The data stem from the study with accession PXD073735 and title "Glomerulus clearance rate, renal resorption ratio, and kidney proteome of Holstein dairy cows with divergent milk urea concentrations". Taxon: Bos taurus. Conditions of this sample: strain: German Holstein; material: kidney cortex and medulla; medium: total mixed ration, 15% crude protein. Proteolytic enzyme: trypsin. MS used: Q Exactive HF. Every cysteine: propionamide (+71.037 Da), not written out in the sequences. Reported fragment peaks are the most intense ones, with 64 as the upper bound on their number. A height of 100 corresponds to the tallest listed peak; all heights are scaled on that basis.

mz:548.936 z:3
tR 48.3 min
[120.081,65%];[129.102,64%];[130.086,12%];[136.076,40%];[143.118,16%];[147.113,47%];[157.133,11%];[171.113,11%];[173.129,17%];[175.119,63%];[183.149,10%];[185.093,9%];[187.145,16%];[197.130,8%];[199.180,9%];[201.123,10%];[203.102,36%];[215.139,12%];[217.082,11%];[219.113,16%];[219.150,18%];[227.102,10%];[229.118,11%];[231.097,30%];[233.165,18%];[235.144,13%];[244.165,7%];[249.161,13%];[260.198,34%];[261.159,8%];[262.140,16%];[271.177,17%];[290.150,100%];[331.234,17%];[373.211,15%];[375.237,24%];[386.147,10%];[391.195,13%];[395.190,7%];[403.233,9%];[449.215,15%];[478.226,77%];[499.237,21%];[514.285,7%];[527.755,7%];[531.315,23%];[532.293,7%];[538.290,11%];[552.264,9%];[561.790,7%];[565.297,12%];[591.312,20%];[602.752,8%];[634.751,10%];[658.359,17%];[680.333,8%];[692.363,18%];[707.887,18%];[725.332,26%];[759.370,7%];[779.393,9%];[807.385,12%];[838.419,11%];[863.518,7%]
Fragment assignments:
| m/z | ion |
|---|---|
| 175.119 | y1 +R |
| 391.195 | y3 +SE |
| 478.226 | y4 +S |
| 591.312 | y5 +L |
| 692.363 | y6 +T |
| 807.385 | y7 +D |
| 386.147 | b3 +M[Oxidation]TH |
| 499.237 | b4 +L |
| 725.332 | b6 +PE |
| 838.419 | b7 +L |
| 527.755 | b9(2+) +DT |
| 395.190 | y7-18(2+) |
| 185.093 | b2-64 |
| 532.293 | b5-64 |
Peptide: M[Oxidation]THLPELDTLSSER
ID confidence: 0.99
Mods: oxidation on M1
Formula: C68H113N19O26S
Theoretical neutral mass: 1643.7825 Da
Explained intensity: 24%
Bond coverage: 9 of 13
Source protein: SEC24 homolog B, COPII coat complex component (SEC24B, E1BPR4)
Organism: Bos taurus
Order not fixed by the main ion series: M1-H3, P5-E6, S12-E13